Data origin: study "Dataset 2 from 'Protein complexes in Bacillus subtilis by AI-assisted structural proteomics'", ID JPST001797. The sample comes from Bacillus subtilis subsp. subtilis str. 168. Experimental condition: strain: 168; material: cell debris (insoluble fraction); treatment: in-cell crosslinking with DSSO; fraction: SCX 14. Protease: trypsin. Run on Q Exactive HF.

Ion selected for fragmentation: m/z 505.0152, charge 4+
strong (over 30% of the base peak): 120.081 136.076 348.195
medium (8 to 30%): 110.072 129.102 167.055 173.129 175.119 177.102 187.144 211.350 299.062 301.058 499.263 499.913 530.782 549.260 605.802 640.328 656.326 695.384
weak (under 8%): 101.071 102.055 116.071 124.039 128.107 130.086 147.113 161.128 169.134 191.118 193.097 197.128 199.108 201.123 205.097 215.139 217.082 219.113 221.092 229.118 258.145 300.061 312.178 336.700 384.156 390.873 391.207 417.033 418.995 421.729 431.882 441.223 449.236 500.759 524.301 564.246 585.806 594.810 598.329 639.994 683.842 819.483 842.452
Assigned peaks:
101.071 → imm Q
102.055 → imm E
110.072 → imm H
120.081 → imm F
129.102 → y1-H2O
130.086 → y1-NH3
147.113 → y1
169.134 → PV-CO internal
173.129 → a2
191.118 → FA-CO internal
197.128 → PV internal
201.123 → b2
219.113 → FA internal
258.145 → y2-NH3
348.195 → y6^2
421.729 → y7^2
499.263 → y4
500.759 → precursor-NH3^4
530.782 → y9^2
585.806 → y10-H2O^2
594.810 → y10^2
598.329 → y5
639.994 → y16^3
640.328 → y16^3+i
695.384 → y6
842.452 → y7
Possible peptides: {"VTKEELEQFAFPVSHQK": 0.99}
Mods: none; Chemical formula: C92H141N23O28; Precursor error: +0.0 ppm; Cleavages seen: 9 of 16; From protein: Adenine DNA glycosylase (mutY, O31584); Taxon: Bacillus subtilis; Order not shown by the fragments: K3-E7, F9-A10, S14-Q16